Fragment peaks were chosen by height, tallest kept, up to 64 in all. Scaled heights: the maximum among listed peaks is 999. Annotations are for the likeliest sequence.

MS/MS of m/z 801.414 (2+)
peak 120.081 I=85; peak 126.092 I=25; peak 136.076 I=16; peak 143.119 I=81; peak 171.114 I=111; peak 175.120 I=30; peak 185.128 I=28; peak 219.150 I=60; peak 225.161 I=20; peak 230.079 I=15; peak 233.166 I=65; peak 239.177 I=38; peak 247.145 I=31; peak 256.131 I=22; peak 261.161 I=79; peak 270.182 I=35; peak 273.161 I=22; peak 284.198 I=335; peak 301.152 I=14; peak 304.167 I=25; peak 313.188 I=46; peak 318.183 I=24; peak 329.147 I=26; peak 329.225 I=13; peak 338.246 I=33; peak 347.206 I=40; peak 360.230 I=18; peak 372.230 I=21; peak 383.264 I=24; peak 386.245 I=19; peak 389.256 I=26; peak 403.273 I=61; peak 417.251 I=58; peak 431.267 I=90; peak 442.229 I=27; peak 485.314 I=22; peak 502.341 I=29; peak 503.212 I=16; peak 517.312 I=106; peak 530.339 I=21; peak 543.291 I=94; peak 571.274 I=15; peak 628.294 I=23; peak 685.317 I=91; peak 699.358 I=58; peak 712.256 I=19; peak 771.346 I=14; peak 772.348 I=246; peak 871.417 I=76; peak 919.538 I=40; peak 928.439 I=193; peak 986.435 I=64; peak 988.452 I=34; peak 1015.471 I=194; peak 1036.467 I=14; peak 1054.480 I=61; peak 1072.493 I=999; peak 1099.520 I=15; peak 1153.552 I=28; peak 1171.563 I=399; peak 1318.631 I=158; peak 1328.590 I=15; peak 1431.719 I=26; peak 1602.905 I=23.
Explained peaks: nothing assigned
Best candidate: no confident match

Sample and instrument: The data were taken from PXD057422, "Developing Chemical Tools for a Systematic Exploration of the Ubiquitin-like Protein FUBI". Sample source (organism): Homo sapiens. Conditions of this sample: strain: HEK293T; material: cell lysate pulldown; extract: neutravidin affinity pulldown. The digesting enzyme was trypsin. Source instrument: Orbitrap Exploris 480. Peaks come from MaxQuant's processed lists, in which most multiply charged fragments are given as 1+.